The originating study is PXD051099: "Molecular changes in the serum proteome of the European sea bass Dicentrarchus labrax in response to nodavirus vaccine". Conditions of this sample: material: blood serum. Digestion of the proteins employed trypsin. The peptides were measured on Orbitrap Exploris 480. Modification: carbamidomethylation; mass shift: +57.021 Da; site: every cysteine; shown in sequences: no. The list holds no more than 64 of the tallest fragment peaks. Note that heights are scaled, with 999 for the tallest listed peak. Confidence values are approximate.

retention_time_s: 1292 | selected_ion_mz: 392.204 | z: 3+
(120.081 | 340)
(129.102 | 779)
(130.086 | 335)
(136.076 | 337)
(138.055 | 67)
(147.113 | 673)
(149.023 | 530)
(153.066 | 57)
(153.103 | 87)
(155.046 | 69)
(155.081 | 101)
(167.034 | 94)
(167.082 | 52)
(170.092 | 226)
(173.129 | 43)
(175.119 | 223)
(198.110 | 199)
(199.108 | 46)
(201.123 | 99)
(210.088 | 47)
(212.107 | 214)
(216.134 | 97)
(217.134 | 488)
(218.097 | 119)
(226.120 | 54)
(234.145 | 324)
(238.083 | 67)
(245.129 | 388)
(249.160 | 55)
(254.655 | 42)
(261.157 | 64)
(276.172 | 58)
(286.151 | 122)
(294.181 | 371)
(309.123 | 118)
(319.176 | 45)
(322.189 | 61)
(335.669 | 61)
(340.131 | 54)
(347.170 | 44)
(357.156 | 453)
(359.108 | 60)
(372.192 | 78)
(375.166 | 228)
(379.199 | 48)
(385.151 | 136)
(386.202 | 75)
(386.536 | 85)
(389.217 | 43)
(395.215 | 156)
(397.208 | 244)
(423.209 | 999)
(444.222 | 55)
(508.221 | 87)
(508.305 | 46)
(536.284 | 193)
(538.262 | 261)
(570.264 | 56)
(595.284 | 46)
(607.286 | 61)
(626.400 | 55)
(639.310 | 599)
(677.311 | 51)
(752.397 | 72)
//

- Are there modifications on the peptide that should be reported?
  No, none.

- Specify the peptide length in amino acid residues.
  The peptide is 9 residues long.

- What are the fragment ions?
  423.209 b3+; 639.310 y5+; 120.081 F immonium; 538.262 y4+; 175.119 y1+; 212.107 b3++; 395.215 a3+; 286.151 b2+; 386.536 p-H2O+++ iso1; 386.202 p-H2O+++; 752.397 y6+; 322.189 y2+; 319.176 b5++

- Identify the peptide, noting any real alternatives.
  1. REHITDTFR, probability 0.99